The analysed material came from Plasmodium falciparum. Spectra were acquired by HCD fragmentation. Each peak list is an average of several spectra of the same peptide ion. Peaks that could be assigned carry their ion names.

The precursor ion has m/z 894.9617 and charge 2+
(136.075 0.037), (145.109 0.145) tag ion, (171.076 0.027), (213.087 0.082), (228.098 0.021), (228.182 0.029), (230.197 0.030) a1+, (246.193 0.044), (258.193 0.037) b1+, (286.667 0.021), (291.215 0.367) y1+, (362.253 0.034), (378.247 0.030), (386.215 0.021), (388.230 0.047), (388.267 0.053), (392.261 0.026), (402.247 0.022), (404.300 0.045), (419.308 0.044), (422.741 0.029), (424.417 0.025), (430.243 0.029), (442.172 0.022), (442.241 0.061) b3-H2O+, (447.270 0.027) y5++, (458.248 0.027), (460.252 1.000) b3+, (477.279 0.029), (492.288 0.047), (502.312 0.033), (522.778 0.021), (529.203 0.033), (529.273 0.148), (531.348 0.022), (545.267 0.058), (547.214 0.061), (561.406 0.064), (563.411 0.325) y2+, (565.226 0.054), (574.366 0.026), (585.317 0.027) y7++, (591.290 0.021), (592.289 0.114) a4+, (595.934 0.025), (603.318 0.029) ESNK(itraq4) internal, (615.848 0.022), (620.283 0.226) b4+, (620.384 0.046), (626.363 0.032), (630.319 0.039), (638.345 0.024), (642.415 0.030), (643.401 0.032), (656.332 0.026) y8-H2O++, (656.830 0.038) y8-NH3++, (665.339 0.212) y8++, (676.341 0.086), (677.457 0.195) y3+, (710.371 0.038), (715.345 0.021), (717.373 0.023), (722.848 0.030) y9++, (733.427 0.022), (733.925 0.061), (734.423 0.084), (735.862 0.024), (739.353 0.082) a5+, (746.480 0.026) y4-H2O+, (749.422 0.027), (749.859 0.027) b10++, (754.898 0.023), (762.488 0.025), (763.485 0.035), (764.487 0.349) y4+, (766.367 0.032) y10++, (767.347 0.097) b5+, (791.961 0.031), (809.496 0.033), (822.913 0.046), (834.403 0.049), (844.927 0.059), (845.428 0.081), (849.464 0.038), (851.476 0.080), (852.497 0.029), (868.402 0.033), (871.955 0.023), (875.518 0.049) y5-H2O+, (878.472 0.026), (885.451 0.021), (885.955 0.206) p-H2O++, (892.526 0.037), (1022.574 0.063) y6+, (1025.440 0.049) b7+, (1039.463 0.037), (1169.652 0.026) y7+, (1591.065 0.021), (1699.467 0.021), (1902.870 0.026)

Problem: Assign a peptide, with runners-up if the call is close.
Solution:
#1 (itraq4)-ISDC(cam)FEESNK(itraq4)K(itraq4) (firm)

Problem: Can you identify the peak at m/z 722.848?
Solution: The peak at m/z 722.848 comes from y9++, that is, the last 9 residues (DCFEESNKK), charge 2+.

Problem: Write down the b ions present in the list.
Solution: b1, b3, b4, b5, b7 and b10.